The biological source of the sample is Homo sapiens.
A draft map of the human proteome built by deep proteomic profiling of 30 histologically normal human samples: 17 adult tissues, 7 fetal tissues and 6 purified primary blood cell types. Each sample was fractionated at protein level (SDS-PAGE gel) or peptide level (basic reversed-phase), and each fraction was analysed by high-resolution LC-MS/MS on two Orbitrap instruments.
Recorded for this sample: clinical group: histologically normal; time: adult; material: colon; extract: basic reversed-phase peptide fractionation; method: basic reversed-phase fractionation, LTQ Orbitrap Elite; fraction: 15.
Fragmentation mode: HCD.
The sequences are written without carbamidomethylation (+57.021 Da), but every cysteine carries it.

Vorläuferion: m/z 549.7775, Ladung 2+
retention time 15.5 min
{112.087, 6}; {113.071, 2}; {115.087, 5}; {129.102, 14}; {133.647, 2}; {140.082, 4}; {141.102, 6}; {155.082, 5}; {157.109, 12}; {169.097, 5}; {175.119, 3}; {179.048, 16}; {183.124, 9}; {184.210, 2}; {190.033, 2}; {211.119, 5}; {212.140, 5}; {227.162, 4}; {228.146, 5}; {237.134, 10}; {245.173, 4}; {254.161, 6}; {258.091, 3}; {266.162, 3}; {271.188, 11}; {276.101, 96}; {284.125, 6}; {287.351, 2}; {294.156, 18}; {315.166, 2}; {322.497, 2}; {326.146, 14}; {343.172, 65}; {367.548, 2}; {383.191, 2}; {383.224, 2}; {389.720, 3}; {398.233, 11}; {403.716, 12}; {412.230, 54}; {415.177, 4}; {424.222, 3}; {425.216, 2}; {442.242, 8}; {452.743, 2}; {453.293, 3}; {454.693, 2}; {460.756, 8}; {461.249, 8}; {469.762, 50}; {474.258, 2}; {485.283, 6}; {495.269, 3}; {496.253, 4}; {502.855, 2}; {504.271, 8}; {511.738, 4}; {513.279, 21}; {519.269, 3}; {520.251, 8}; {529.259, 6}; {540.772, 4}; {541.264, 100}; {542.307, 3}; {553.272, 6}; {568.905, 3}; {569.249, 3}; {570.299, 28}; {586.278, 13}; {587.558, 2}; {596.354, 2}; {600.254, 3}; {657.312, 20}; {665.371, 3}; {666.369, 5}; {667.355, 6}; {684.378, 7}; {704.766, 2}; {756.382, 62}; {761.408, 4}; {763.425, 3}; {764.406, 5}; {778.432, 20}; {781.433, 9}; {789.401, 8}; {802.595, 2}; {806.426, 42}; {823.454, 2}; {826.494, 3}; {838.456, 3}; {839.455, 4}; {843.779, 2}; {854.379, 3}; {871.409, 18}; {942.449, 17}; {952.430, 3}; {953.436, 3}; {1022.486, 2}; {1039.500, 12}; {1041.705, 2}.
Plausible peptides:
* RADVAGPRPC (confident)
Calculated mass: 1097.5400 Da
Intensity explained: 65%
Taxon: Homo sapiens
Observed mass: 1097.540 Da
Residues whose order the peaks leave open: none
Labelled peaks: 179.048 y1, 276.101 y2, 529.259 y4, 586.278 y5, 657.312 y6, 756.382 y7, 871.409 y8, 942.449 y9, 228.146 b2, 343.172 b3, 442.242 b4, 513.279 b5, 570.299 b6, 667.355 b7, 823.454 b8, 412.230 b8²⁺, 460.756 b9²⁺, 258.091 y2-H2O, 415.177 y3-NH3, 569.249 y5-NH3, 854.379 y8-NH3, 211.119 b2-NH3, 326.146 b3-NH3, 425.216 b4-NH3, 495.269 b5-H2O, 496.253 b5-NH3, 553.272 b6-NH3, 806.426 b8-NH3, 403.716 b8-NH3²⁺, 485.283 a5, 542.307 a6, 540.772 parent-H2O²⁺, 541.264 parent-NH3²⁺, 155.082 internal-GP, 254.161 internal-PR, 112.087 immonium R-NH3